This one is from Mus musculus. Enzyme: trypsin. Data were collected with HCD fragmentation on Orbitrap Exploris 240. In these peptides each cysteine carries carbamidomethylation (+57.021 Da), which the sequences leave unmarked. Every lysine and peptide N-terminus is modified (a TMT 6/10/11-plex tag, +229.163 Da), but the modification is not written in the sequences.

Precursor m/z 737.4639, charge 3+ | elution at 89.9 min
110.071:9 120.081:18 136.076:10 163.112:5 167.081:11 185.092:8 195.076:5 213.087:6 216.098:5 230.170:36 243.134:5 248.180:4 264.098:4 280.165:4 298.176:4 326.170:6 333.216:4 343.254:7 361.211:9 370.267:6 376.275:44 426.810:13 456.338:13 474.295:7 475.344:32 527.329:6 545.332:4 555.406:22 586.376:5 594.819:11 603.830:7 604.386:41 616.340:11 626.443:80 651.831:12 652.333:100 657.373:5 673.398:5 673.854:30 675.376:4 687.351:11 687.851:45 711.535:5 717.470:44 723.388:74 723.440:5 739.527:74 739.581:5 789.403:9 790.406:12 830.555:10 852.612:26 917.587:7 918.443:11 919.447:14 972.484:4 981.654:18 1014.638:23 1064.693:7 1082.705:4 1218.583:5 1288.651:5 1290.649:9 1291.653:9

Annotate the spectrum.
* 376.28 = y1
* 475.34 = y2
* 604.39 = y3
* 717.47 = y4
* 830.56 = y5
* 917.59 = y6
* 1014.64 = y7
* 343.25 = b1
* 456.34 = b2
* 555.41 = b3
* 626.44 = b4
* 739.53 = b5
* 852.61 = b6
* 981.65 = b7
* 1082.71 = b8
* 586.38 = y3-H2O
* 1064.69 = b8-H2O
* 711.54 = a5
* 167.08 = int PS-H2O
* 185.09 = int PS
* 216.10 = int TN
* 243.13 = int LE
* 280.17 = int PSI-H2O
* 298.18 = int PSI
* 230.17 = intact tag

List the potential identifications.
IIVAILETNPSILEVK
Estimated probability: 0.99